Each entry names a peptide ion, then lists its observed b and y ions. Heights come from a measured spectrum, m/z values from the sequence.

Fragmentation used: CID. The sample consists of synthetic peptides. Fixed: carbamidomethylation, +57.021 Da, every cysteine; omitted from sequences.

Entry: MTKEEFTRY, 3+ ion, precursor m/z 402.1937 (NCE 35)
233.095 [1] b(2)
293.653 [2] y(4) 2+
383.676 [2] b(6) 2+
439.230 [6] y(3)
486.743 [11] y(7) 2+
512.250 [1] b(8) 2+
537.267 [100] y(8) 2+
586.298 [3] y(4)
844.384 [2] y(6)

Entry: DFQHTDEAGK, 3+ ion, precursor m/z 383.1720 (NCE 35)
204.134 [8] y(2)
263.103 [40] b(2)
264.614 [10] b(4) 2+
275.171 [15] y(3)
310.648 [2] y(6) 2+
404.214 [12] y(4)
437.172 [8] b(7) 2+
443.207 [100] y(8) 2+
472.691 [5] b(8) 2+
516.741 [15] y(9) 2+
519.241 [5] y(5)
620.289 [8] y(6)

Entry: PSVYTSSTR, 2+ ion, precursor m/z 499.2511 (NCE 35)
175.119 [2] y(1)
185.092 [17] b(2)
276.167 [2] y(2)
284.160 [18] b(3)
357.674 [1] y(6) 2+
363.199 [7] y(3)
447.224 [13] b(4)
450.231 [26] y(4)
548.271 [5] b(5)
551.278 [54] y(5)
635.304 [2] b(6)
714.342 [100] y(6)
813.410 [56] y(7)
900.442 [27] y(8)

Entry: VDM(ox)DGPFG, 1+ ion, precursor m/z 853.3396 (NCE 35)
320.160 [8] y(3)
362.138 [2] b(3)
377.182 [16] y(4)
477.165 [11] b(4)
492.209 [9] y(5)
534.186 [17] b(5)
631.239 [4] b(6)
639.244 [16] y(6)
754.271 [5] y(7)
778.308 [100] b(7)

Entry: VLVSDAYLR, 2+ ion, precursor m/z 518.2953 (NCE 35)
175.119 [3] y(1)
213.160 [33] b(2)
288.203 [3] y(2)
312.228 [11] b(3)
399.260 [3] b(4)
412.219 [11] y(7) 2+
451.266 [7] y(3)
468.761 [4] y(8) 2+
585.324 [4] b(6)
637.330 [12] y(5)
724.362 [51] y(6)
748.388 [2] b(7)
823.431 [100] y(7)
861.472 [4] b(8)
936.515 [3] y(8)

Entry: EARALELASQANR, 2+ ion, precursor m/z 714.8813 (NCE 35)
357.188 [4] b(3)
360.199 [1] y(3)
428.225 [2] b(4)
471.256 [1] b(9) 2+
488.258 [2] y(4)
541.309 [6] b(5)
575.290 [7] y(5)
614.841 [4] y(11) 2+
646.327 [10] y(6)
650.360 [100] y(12) 2+
670.352 [13] b(6)
759.411 [21] y(7)
783.436 [4] b(7)
854.473 [7] b(8)
888.453 [10] y(8)
941.505 [3] b(9)
1001.537 [7] y(9)
1069.564 [3] b(10)
1072.575 [13] y(10)
1140.601 [3] b(11)
1254.644 [6] b(12)